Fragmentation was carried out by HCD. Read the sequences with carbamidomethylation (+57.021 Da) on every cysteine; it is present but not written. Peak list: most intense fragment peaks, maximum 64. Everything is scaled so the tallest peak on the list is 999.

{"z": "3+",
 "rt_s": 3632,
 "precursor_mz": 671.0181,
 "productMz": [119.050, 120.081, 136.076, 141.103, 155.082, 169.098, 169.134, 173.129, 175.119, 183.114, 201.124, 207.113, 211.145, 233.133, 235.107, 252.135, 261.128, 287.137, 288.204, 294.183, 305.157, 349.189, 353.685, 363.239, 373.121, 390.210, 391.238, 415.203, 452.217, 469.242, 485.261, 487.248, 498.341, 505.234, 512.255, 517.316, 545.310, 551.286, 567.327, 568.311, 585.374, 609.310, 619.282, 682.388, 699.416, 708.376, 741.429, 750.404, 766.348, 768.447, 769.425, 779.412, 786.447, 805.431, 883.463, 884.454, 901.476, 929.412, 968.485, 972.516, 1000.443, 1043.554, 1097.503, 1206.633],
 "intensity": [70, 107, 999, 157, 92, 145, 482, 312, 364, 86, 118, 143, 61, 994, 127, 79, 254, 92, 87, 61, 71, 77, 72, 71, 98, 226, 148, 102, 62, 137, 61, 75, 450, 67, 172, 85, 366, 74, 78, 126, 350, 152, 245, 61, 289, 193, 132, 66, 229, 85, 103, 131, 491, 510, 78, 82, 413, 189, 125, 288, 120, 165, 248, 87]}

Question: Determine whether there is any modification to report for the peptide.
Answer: Yes, this peptide has oxidation on M1.

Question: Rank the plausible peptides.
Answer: M[Oxidation]LPGPPPVYAADSNSPLLR, confident, 99%

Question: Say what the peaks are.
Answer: y1 at 175.119; y2 at 288.204; y4 at 498.341; y5 at 585.374; y6 at 699.416; y7 at 786.447; y8 at 901.476; y9 at 972.516; y10 at 1043.554; y14++ at 750.404; b2 at 261.128; b4 at 415.203; b5 at 512.255; b6 at 609.310; b8 at 805.431; b9 at 968.485; y6-NH3 at 682.388; y7-NH3 at 769.425; y8-H2O at 883.463; y8-NH3 at 884.454; b3-CH4SO at 294.183; b6-CH4SO at 545.310; b8-CH4SO at 741.429; a2 at 233.133; internal PG at 155.082; internal YA-CO at 207.113; internal LP at 211.145; internal YA at 235.107; internal PGP at 252.135; internal PGPP at 349.189; internal PPPV at 391.238; imm. Y at 136.076

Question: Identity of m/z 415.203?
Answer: At m/z 415.203: b4, corresponding to the first 4 residues (MLPG), charge 1+.